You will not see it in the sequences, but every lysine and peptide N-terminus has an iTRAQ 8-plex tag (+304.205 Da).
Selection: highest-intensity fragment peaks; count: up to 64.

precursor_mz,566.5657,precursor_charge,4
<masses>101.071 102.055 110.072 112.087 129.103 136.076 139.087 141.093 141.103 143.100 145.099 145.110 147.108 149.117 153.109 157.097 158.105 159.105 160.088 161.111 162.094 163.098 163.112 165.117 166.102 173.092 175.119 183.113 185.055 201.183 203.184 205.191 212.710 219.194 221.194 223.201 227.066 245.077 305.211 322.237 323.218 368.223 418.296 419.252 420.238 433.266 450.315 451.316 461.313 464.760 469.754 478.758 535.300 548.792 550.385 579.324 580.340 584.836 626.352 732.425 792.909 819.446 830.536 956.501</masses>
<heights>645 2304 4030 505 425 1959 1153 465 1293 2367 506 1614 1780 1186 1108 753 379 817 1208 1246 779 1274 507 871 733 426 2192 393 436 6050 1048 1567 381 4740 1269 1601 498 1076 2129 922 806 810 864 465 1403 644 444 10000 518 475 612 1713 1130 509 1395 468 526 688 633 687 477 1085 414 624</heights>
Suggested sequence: QEGLSHLVTAEDEVK
Assignment confidence: 99%
Molecular formula: C84[13C]14H163N25[15N]2O33
Precursor error: +0.9 ppm
Explained intensity: 35%
Backbone bonds with an ion: 9 of 14
From protein: Microtubule-associated protein 1Ab (A0A3Q1EYE7)
Residues: 1115-1129
Organism: Acanthochromis polyacanthus
Precursor neutral mass: 2262.234 Da
Stretches of unproven order: E2-L4, T9-D12
Identified fragments:
| m/z | ion |
|---|---|
| 101.071 | imm Q |
| 102.055 | imm E |
| 110.072 | imm H |
| 305.211 | whole tag |
| 433.266 | b_1 |
| 451.316 | y_1 |
| 469.754 | b_6-H2O^2+ |
| 478.758 | b_6^2+ |
| 535.300 | b_7^2+ |
| 550.385 | y_2 |
| 584.836 | b_8^2+ |
| 626.352 | b_9-H2O^2+ |
| 732.425 | b_4 |
| 792.909 | b_12^2+ |
| 819.446 | b_5 |
| 956.501 | b_6 |

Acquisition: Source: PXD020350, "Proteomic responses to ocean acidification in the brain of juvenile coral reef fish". Origin (species): Acanthochromis polyacanthus. Experimental condition: material: whole brain; time: juvenile, 5 weeks old; extract: protein, tryptic peptides, SCX fractionated; mixed channels: control and elevated CO2 (short-term, long-term, inter-generational) for sensitive and tolerant parental phenotypes. The proteins were cleaved with trypsin. MS instrument: Q Exactive HF.